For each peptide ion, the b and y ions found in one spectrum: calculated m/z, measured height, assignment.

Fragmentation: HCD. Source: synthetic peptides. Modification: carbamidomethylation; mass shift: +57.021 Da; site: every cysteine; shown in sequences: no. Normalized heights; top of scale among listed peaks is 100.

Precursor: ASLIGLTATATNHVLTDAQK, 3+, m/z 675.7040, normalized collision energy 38
[
- 147.11, 52 (y1)
- 159.08, 17 (b2)
- 272.16, 43 (b3)
- 275.17, 11 (y2)
- 346.21, 25 (y3)
- 385.24, 9 (b4)
- 456.25, 5 (y8²⁺)
- 461.24, 9 (y4)
- 562.28, 21 (y5)
- 599.31, 6 (y11²⁺)
- 649.84, 9 (y12²⁺)
- 675.37, 100 (y6)
- 735.88, 10 (y14²⁺)
- 774.44, 20 (y7)
- 911.49, 13 (y8)
- 1025.54, 15 (y9)
- 1126.59, 14 (y10)
- 1197.62, 13 (y11)
- 1298.67, 14 (y12)
- 1369.71, 7 (y13)
]

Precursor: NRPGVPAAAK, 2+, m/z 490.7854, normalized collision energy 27
[
- 147.11, 64 (y1)
- 218.15, 63 (y2)
- 262.65, 1 (b5²⁺)
- 271.15, 32 (b2)
- 289.19, 24 (y3)
- 311.18, 29 (b6²⁺)
- 346.70, 29 (b7²⁺)
- 355.71, 4 (y8²⁺)
- 360.22, 2 (y4)
- 382.21, 44 (b8²⁺)
- 417.73, 9 (b9²⁺)
- 425.23, 1 (b4)
- 433.76, 3 (y9²⁺)
- 457.28, 54 (y5)
- 524.29, 82 (b5)
- 613.37, 1 (y7)
- 621.35, 1 (b6)
- 692.38, 50 (b7)
- 710.42, 53 (y8)
- 763.42, 95 (b8)
- 834.46, 100 (b9)
]

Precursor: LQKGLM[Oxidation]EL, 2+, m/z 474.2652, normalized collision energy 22
[
- 132.10, 14 (y1)
- 242.15, 63 (b2)
- 261.14, 14 (y2)
- 344.20, 7 (b6²⁺)
- 353.69, 1 (y6²⁺)
- 370.24, 4 (b3)
- 408.18, 16 (y3)
- 408.72, 60 (b7²⁺)
- 417.72, 15 (y7²⁺)
- 427.27, 2 (b4)
- 521.26, 1 (y4)
- 540.35, 11 (b5)
- 578.29, 8 (y5)
- 687.39, 33 (b6)
- 706.38, 100 (y6)
- 816.43, 28 (b7)
- 834.44, 33 (y7)
]

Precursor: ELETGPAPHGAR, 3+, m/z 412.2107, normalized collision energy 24
[
- 175.12, 2 (y1)
- 220.62, 3 (y4²⁺)
- 243.13, 10 (b2)
- 246.16, 1 (y2)
- 269.15, 32 (y5²⁺)
- 303.18, 10 (y3)
- 304.67, 7 (y6²⁺)
- 353.19, 50 (y7²⁺)
- 372.18, 1 (b3)
- 381.70, 100 (y8²⁺)
- 432.23, 65 (y9²⁺)
- 440.24, 6 (y4)
- 495.24, 1 (b10²⁺)
- 496.75, 22 (y10²⁺)
- 530.25, 1 (b5)
- 537.29, 60 (y5)
- 553.29, 1 (y11²⁺)
- 608.33, 10 (y6)
- 705.38, 7 (y7)
- 762.40, 6 (y8)
- 863.45, 1 (y9)
]

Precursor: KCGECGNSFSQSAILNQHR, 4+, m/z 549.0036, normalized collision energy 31
[
- 156.59, 2 (y2²⁺)
- 175.12, 34 (y1)
- 220.62, 3 (y3²⁺)
- 277.64, 3 (y4²⁺)
- 289.13, 11 (b2)
- 312.18, 35 (y2)
- 318.12, 2 (b5²⁺)
- 334.19, 16 (y5²⁺)
- 346.15, 4 (b3)
- 390.73, 21 (y6²⁺)
- 403.65, 5 (b7²⁺)
- 426.25, 13 (y7²⁺)
- 440.24, 85 (y3)
- 447.17, 22 (b8²⁺)
- 469.76, 40 (y8²⁺)
- 475.20, 21 (b4)
- 533.79, 16 (y9²⁺)
- 554.28, 64 (y4)
- 564.22, 4 (b10²⁺)
- 577.31, 100 (y10²⁺)
- 635.23, 16 (b5)
- 650.84, 29 (y11²⁺)
- 667.36, 75 (y5)
- 692.25, 17 (b6)
- 694.36, 30 (y12²⁺)
- 751.38, 5 (y13²⁺)
- 763.82, 5 (b14²⁺)
- 779.89, 4 (y14²⁺)
- 780.45, 43 (y6)
- 806.29, 15 (b7)
- 851.48, 22 (y7)
- 893.32, 13 (b8)
- 938.52, 36 (y8)
- 1066.58, 5 (y9)
- 1153.61, 4 (y10)
]

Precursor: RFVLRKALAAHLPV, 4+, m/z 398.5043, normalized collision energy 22
[
- 118.09, 2 (y1)
- 215.14, 56 (y2)
- 304.18, 1 (b2)
- 304.18, 1 (y6²⁺)
- 328.22, 3 (y3)
- 328.89, 3 (b8³⁺)
- 336.72, 1 (b5²⁺)
- 352.57, 1 (b9³⁺)
- 376.25, 1 (b10³⁺)
- 400.77, 1 (b6²⁺)
- 403.25, 1 (b3)
- 421.93, 85 (b11³⁺)
- 436.28, 2 (b7²⁺)
- 459.63, 100 (b12³⁺)
- 460.29, 29 (y9²⁺)
- 491.98, 8 (b13³⁺)
- 492.83, 1 (b8²⁺)
- 528.35, 1 (b9²⁺)
- 536.32, 2 (y5)
- 563.86, 5 (b10²⁺)
- 607.36, 2 (y6)
- 632.39, 42 (b11²⁺)
- 688.94, 3 (b12²⁺)
]

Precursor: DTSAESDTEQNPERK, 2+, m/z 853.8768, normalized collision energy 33
[
- 147.11, 7 (y1)
- 217.08, 32 (b2)
- 303.21, 28 (y2)
- 304.11, 24 (b3)
- 375.15, 22 (b4)
- 504.19, 29 (b5)
- 529.31, 86 (y4)
- 591.23, 11 (b6)
- 602.28, 29 (y10²⁺)
- 643.35, 50 (y5)
- 666.80, 16 (y11²⁺)
- 702.32, 45 (y12²⁺)
- 706.25, 8 (b7)
- 745.84, 63 (y13²⁺)
- 771.41, 43 (y6)
- 796.36, 52 (y14²⁺)
- 900.45, 29 (y7)
- 936.34, 7 (b9)
- 1001.50, 60 (y8)
- 1064.40, 8 (b10)
- 1116.53, 42 (y9)
- 1203.56, 100 (y10)
- 1332.60, 70 (y11)
- 1403.64, 25 (y12)
- 1490.67, 14 (y13)
]